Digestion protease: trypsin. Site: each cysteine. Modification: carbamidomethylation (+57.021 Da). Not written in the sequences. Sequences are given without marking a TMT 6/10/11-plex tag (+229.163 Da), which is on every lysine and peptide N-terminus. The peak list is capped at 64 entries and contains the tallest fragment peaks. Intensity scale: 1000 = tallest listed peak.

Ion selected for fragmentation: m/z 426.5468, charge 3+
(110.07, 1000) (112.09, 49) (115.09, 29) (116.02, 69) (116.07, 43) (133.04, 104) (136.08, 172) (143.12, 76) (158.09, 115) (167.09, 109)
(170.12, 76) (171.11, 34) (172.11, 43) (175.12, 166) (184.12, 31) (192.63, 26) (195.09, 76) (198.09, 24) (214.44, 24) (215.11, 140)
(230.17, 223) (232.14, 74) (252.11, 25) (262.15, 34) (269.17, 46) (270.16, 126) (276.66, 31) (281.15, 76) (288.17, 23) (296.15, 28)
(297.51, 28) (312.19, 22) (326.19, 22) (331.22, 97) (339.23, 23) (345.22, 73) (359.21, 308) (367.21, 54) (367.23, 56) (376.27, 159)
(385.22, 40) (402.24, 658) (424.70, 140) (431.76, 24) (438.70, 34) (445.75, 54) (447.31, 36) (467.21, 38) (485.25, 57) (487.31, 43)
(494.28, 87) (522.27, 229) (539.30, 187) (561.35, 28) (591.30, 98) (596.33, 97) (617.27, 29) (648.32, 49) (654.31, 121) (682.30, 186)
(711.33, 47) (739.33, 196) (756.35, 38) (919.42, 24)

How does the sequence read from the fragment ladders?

The precursor ion (m/z 426.5468, charge 3+) has a neutral mass of 1276.619 Da.

We read the y series from the C-terminus, starting from water plus a proton (19.018):
y1 175.12: +156.10 = R
y2 232.14: +57.02 = G
y3 345.22: +113.08 = L/I
y4 402.24: +57.02 = G
y5 539.30: +137.06 = H
y6 596.33: +57.03 = G
y7 756.35: +160.02 = C(+57.02)
y8 919.42: +163.07 = Y
MH+ minus the last y ion: 358.21 = E with the terminal +229.16

b ions in order from the N-terminus, measured from a proton (1.007):
b1 359.21: +358.20 = E with the terminal +229.16
b2 522.27: +163.06 = Y
b3 682.30: +160.03 = C(+57.02)
b4 739.33: +57.03 = G

The matching sequence is EYCGHGIGR, which has a calculated mass of 1276.619 Da. The ladders do not distinguish L from I.

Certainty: 99%
Fragment assignments: 110.07 (imm H), 112.09 (imm R-NH3), 133.04 (imm C(cam)), 136.08 (imm Y), 143.12 (int. GI-CO), 158.09 (y1-NH3+), 167.09 (int. GH-CO), 171.11 (int. GI), 175.12 (y1+), 195.09 (int. GH), 215.11 (y2-NH3+), 230.17 (tag ion), 232.14 (y2+), 252.11 (int. GHG), 270.16 (y5++), 331.22 (a1+), 345.22 (y3+), 359.21 (b1+), 385.22 (y4-NH3+), 402.24 (y4+), 438.70 (b5++), 467.21 (b6++), 494.28 (a2+), 522.27 (b2+), 539.30 (y5+), 596.33 (y6+), 654.31 (a3+), 682.30 (b3+), 711.33 (a4+), 739.33 (b4+), 756.35 (y7+), 919.42 (y8+)